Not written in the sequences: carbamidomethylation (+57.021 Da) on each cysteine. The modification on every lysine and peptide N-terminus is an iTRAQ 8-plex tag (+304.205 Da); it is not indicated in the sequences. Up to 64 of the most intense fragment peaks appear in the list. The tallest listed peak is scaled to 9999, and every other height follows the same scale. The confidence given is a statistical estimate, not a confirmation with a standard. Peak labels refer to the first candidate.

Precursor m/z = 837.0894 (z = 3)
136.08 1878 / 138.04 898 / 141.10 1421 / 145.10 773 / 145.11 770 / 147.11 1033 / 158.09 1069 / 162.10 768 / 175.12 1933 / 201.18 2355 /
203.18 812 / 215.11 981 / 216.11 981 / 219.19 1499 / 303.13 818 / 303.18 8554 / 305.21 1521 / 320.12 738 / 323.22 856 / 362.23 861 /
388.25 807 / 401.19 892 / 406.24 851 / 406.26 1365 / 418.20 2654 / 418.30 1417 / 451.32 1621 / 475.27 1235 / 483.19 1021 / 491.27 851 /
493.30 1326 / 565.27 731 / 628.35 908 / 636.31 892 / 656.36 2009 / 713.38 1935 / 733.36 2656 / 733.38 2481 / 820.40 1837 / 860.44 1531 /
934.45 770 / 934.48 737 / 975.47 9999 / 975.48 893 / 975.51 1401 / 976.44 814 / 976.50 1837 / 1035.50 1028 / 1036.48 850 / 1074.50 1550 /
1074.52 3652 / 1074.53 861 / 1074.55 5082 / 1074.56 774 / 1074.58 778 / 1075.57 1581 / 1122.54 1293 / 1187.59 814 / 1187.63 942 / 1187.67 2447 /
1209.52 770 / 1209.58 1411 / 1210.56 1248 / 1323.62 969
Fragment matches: {"y1": 175.12, "y3": 303.18, "y4": 418.20, "y5": 565.27, "y6": 636.31, "y7": 733.36, "y8": 820.40, "y9": 934.45, "y10": 1035.50, "y11": 1122.54, "b1": 406.26, "b2": 493.30, "b3": 656.36, "b4": 713.38, "b5": 860.44, "b6": 975.47, "b7": 1074.55, "b8": 1187.63, "y1-NH3": 158.09, "y2-NH3": 215.11, "y4-NH3": 401.19, "b2-H2O": 475.27, "int. YGFD": 483.19, "imm Y": 136.08, "whole tag": 305.21}
Proposed peptide: TSYGFDVLLSSTNSPAFN(+0.98)AGR (99%)
Mods: deamidation on N18; Formula: C104[13C]7H169N28[15N]O37; Theoretical neutral mass: 2508.2439 Da; Precursor error: +1.0 ppm; Bond coverage: 18 of 20; Observed mass: 2508.246 Da; Order taken from the database: L9-S10, A19-G20

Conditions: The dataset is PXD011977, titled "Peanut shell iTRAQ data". The sample analysed here came from Arachis hypogaea. Sample conditions: run type: fraction series; material: shell; extract: high-pH reversed-phase peptide fraction; itraq channels: mixed treatment conditions. Proteins were proteolysed with trypsin. Tandem mass spectra were obtained on TripleTOF 5600.